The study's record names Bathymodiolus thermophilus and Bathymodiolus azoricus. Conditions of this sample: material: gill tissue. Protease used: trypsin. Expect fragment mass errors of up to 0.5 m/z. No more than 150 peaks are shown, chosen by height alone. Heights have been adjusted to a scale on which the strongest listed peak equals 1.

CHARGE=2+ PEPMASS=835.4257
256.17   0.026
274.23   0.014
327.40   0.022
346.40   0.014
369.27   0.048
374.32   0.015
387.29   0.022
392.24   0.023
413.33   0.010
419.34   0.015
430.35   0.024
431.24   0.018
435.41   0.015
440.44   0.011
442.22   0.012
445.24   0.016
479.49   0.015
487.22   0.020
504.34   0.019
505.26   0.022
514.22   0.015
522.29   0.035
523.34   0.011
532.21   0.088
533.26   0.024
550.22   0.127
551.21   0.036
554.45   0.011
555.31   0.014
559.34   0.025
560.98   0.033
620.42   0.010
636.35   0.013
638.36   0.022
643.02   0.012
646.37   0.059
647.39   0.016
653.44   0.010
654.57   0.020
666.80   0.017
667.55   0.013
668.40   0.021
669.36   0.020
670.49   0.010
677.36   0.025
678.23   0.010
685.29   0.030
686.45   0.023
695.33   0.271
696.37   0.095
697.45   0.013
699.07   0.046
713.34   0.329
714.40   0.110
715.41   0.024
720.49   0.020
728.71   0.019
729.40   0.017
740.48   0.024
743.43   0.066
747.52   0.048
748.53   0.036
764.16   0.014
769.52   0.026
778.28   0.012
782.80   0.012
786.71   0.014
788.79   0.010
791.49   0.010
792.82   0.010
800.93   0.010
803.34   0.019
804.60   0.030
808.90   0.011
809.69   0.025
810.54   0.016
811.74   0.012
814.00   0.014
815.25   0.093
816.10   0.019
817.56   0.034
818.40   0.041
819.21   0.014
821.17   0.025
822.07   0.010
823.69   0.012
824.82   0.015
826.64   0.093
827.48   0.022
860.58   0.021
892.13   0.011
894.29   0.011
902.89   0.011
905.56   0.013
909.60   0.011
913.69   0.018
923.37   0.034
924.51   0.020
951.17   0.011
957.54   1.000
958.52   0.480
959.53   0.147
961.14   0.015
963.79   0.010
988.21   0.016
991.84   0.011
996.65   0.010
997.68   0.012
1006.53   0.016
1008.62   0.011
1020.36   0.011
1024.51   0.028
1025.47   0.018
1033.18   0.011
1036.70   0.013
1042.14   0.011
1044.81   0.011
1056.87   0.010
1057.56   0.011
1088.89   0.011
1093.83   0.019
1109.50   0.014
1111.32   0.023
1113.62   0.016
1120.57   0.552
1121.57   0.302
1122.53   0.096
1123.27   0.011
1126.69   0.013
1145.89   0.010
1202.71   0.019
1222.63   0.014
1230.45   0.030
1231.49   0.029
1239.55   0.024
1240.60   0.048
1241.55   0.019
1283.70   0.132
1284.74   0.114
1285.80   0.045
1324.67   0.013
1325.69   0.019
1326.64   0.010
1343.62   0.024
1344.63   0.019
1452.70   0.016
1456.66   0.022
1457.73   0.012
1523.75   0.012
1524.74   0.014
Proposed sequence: DGTLYYPITSNVGAAK
Probability: 99%
Modified residues: none
Calculated mass: 1668.8359 Da
Bonds covered: 8 of 15
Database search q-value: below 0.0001
Ions assigned: b3-H2O (256.17), b4-H2O (369.27), b4 (387.29), a5 (522.29), b5-H2O (532.21), b5 (550.22), b5 isotope (551.21), y6 (559.34), y11++ (560.98), y7 (646.37), y7 isotope (647.39), a6 (685.29), b6-H2O (695.33), b6-H2O isotope (696.37), y13++ (699.07), b6 (713.34), b6 isotope (714.40), y8 (747.52), parent-H2O++ (826.64), y9 (860.58), b8 (923.37), b8 isotope (924.51), y10 (957.54), y10 isotope (958.52), b9 (1024.51), b9 isotope (1025.47), y11 (1120.57), y11 isotope (1121.57), y12 (1283.70), y12 isotope (1284.74)